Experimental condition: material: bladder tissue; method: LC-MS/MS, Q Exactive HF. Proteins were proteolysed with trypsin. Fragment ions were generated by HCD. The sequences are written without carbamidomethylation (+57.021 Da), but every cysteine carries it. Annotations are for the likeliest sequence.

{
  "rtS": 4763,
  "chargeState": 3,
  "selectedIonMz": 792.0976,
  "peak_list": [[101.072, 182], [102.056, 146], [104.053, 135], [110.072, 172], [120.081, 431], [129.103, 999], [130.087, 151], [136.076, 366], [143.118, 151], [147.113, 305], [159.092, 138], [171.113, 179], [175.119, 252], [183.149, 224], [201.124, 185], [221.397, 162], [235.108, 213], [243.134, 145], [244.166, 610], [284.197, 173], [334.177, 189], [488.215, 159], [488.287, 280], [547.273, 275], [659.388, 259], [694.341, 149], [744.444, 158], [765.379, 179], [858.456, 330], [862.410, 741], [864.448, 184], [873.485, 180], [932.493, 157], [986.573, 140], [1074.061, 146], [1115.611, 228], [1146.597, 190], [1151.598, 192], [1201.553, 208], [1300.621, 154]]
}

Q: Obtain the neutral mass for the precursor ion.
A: By the relation M = (m/z − 1.00728) × 3, M is 2373.271 Da.

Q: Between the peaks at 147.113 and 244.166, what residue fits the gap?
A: That is a gap of 97.053, so it matches proline (P) (residue mass 97.053).

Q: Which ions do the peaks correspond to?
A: 147.113 = y1 +K | 244.166 = y2 +P | 488.287 = y4 +PF | 744.444 = y6 +KQ | 873.485 = y7 +E | 986.573 = y8 +L | 1115.611 = y9 +E | 858.456 = y14++ | 1074.061 = y18++ | 659.388 = b6 | 1146.597 = b10 | 129.103 = y1-H2O | 130.087 = y1-NH3 | 488.215 = int. PFQD | 101.072 = imm(Q) | 102.056 = imm(E) | 120.081 = imm(F)

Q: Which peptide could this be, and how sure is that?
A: KVVGQFPFQDIELEKQPFPK
Estimated probability: 0.99

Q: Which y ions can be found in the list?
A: y1, y2, y4, y6, y7, y8, y9, y14 and y18.

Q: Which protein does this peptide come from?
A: Exocyst complex component 6B (EXOC6B, Q9Y2D4), residues 467 to 486.

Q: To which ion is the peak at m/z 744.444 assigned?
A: m/z 744.444 is y6: the last 6 residues (KQPFPK), charge 1+.